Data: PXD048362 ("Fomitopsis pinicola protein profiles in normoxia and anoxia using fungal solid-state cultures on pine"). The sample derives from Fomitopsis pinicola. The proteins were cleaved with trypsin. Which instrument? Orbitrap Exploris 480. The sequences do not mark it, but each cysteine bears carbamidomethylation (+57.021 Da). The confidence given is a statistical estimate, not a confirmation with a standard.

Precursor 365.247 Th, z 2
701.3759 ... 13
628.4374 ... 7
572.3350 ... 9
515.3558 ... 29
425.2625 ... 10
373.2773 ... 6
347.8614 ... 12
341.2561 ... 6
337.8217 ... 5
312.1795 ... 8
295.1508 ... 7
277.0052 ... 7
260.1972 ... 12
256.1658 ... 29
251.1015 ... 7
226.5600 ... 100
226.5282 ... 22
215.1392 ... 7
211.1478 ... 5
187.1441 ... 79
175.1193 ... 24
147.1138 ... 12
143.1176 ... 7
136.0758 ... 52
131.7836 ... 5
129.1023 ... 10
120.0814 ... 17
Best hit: TLAALIK [near certain, 99%]
Mods: none
Chemical formula: C34H64N8O9
Calculated monoisotopic mass: 728.4796 Da
Intensity explained: 38%
Cleavages seen: 5 of 6
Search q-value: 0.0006
From protein: NADP-dependent oxidoreductase domain-containing protein (FOMPIDRAFT_1021199, S8EM75)
Position in protein: 149-155
Observed mass: 728.479 Da
Residues the ladder does not order: none
Fragment ions: {"147.1138": "y1", "260.1972": "y2", "373.2773": "y3", "515.3558": "y5", "628.4374": "y6", "215.1392": "b2", "129.1023": "y1-18", "187.1441": "a2", "256.1658": "internal-LAA"}